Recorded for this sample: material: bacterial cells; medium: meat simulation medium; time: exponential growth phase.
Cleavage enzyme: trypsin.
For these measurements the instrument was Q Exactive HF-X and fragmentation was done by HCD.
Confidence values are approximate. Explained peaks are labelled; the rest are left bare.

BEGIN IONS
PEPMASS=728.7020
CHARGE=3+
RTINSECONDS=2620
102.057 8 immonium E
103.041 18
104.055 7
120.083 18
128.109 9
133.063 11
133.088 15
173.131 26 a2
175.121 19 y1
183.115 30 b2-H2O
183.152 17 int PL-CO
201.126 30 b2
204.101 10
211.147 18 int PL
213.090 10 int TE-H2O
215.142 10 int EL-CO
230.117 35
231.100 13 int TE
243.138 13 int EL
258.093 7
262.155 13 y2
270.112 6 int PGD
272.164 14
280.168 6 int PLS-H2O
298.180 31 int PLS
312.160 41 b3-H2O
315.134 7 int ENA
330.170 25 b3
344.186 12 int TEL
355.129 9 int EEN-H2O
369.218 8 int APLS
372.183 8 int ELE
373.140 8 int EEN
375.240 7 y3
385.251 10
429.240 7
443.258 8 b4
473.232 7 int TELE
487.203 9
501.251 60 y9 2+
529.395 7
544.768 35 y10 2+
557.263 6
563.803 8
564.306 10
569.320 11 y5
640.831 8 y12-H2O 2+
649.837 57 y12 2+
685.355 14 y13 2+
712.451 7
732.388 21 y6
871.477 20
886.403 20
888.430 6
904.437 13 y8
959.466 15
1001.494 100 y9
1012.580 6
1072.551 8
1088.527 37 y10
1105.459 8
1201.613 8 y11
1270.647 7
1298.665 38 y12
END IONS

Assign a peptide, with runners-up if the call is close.
VTELEENAPLSPGDYGHISR
Est. probability: 0.99

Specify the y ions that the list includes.
y1, y2, y3, y5, y6, y8, y9, y10, y11, y12 and y13.

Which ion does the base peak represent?
What appears at m/z 1001.494 is y9, namely the last 9 residues (PGDYGHISR), charge 1+.